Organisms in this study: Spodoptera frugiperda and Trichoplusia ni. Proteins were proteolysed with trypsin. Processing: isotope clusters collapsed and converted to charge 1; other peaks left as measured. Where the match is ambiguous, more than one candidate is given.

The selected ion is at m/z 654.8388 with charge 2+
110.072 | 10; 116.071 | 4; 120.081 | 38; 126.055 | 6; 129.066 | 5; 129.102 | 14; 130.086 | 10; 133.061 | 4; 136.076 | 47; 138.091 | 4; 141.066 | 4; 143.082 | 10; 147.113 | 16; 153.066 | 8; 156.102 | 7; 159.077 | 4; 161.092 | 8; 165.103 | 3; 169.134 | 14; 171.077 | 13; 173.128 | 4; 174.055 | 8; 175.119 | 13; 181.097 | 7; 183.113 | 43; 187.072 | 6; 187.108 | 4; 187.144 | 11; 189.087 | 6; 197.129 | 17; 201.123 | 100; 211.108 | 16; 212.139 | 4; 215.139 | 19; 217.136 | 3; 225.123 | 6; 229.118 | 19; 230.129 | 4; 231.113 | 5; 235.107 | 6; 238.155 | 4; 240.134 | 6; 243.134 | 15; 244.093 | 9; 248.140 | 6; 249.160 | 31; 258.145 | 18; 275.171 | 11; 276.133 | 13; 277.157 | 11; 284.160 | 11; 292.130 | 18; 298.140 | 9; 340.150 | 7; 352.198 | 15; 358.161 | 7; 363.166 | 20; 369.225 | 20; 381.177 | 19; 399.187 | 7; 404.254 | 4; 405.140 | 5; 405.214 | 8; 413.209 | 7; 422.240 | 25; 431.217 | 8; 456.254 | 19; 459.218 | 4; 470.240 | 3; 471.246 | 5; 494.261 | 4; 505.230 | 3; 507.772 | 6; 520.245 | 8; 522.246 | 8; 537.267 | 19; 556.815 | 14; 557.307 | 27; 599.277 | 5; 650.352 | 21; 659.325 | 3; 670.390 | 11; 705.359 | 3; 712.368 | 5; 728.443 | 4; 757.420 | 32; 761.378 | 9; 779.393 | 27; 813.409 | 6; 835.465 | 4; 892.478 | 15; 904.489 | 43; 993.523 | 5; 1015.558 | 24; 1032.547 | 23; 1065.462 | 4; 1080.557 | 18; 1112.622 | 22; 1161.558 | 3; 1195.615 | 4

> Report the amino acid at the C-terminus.
The residue is lysine (K).

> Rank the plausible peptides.
EVSTLELDFQK (prob. 99%)

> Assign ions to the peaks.
201.123	a2
120.081	immonium F
779.393	y6
422.240	y3
650.352	y5
537.267	y4
229.118	b2
258.145	y2-NH3
1080.557	y9
147.113	y1
211.108	b2-H2O
892.478	y7
129.102	y1-H2O
275.171	y2
130.086	y1-NH3
298.140	b3-H2O
761.378	y6-H2O
405.214	y3-NH3
520.245	y4-NH3
431.217	internal STLE
399.187	b4-H2O
340.150	internal ELD-H2O
358.161	internal ELD
993.523	y8
471.246	internal LELD
505.230	internal ELDF
659.325	b6

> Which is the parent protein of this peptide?
Golgin subfamily A member 4 (LOC118262310, A0A9R0EEZ8, Spodoptera frugiperda), residues 391 to 401 (shared; other genes: 1).